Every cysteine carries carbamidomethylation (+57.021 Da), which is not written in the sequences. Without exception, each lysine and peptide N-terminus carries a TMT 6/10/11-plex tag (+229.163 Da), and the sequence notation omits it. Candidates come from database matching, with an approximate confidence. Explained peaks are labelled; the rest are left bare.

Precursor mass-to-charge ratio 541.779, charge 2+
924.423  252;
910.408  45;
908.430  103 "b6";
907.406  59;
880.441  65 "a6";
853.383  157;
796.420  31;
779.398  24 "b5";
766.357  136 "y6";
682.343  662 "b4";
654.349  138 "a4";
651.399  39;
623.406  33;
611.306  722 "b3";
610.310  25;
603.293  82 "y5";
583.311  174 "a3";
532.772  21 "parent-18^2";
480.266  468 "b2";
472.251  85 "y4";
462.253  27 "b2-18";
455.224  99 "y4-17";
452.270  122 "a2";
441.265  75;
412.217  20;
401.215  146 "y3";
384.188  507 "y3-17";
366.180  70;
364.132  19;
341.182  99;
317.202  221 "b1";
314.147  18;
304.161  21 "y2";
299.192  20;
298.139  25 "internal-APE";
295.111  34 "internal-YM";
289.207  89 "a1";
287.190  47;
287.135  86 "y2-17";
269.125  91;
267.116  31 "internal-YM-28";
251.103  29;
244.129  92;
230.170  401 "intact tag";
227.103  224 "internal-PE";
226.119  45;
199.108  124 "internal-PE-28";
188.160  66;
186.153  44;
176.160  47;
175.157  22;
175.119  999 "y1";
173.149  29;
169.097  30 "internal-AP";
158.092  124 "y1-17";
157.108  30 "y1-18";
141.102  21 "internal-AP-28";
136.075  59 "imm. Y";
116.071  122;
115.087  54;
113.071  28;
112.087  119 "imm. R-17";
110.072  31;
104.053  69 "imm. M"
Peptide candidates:
1. SYMAPER (confidence 99%)
Modified residues: only the fixed ones
Chemical formula: C44[13C]4H76N11[15N]O14S
Theoretical neutral mass: 1081.5429 Da
From protein: Dual specificity mitogen-activated protein kinase kinase 2 (MAP2K2, P36507)
Position in protein: 232-238
Measured neutral mass: 1081.543 Da
Order not fixed by the main ion series: none

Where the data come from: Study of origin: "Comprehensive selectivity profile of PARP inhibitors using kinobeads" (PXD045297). The biological material was derived from Homo sapiens. Sample conditions: material: lysate mix of HEK293, K-562, HepG2 cells and placenta; method: kinobeads pull-down, TMT labelled. Proteolytic enzyme: trypsin.